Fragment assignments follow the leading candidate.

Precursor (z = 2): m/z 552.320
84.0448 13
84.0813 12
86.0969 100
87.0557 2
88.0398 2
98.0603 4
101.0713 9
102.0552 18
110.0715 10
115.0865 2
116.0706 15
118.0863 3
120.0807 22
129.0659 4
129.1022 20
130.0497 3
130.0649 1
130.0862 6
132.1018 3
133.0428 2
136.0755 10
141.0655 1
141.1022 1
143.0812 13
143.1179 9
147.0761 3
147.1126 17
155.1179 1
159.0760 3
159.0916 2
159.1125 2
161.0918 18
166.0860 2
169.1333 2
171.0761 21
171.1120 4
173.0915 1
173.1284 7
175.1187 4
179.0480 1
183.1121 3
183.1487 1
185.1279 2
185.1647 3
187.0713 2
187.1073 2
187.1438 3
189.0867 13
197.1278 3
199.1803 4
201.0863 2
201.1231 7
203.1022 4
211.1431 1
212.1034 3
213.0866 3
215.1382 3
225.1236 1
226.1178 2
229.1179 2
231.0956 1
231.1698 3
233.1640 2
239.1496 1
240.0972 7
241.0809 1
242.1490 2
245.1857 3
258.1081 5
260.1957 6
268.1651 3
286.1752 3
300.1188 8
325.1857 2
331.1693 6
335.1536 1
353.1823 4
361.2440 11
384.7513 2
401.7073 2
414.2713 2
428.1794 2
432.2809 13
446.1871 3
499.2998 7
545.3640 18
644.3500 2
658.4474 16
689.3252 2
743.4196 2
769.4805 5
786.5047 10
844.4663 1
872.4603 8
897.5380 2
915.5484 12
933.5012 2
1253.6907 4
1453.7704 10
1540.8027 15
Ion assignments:
| m/z | ion |
|---|---|
| 147.1126 | y1 +K |
| 260.1957 | y2 +L |
| 361.2440 | y3 +T |
| 432.2809 | y4 +A |
| 545.3640 | y5 +L |
| 658.4474 | y6 +I |
| 786.5047 | y7 +Q |
| 915.5484 | y8 +E |
| 189.0867 | b2 +ST |
| 446.1871 | b4 +EQ |
| 129.1022 | y1-H2O |
| 130.0862 | y1-NH3 |
| 414.2713 | y4-H2O |
| 769.4805 | y7-NH3 |
| 384.7513 | y7-H2O++ |
| 897.5380 | y8-H2O |
| 171.0761 | b2-H2O |
| 300.1188 | b3-H2O |
| 428.1794 | b4-H2O |
| 161.0918 | a2 |
| 173.0915 | int AT |
| 185.1279 | int LA |
| 187.1438 | int TL-CO |
| 197.1278 | int TL-H2O |
| 203.1022 | int TE-CO |
| 213.0866 | int TE-H2O |
| 215.1382 | int TL |
| 231.0956 | int TE |
| 240.0972 | int EQ-H2O |
| 242.1490 | int QI |
| 258.1081 | int EQ |
| 268.1651 | int LAT-H2O |
| 286.1752 | int LAT |
| 84.0448 | imm E-H2O |
| 84.0813 | imm K-NH3 |
| 86.0969 | imm L/I |
| 101.0713 | imm Q |
| 102.0552 | imm E |
Proposed peptide: STEQILATLK, probability 99%
Molecular formula: C48H86N12O17
Calculated mass: 1102.6234 Da
Bonds covered: 8 of 9
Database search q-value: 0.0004
Observed mass: 1102.625 Da

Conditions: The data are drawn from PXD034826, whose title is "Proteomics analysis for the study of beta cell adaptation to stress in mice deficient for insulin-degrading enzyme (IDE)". Species sampled: Mus musculus. Conditions of this sample: strain: NOD; material: pancreatic islets. Enzymatic digestion was performed using trypsin. Mass spectrometer used: timsTOF. These are deconvoluted peaks, so an ion of higher charge, the precursor included, can appear at its 1+ m/z.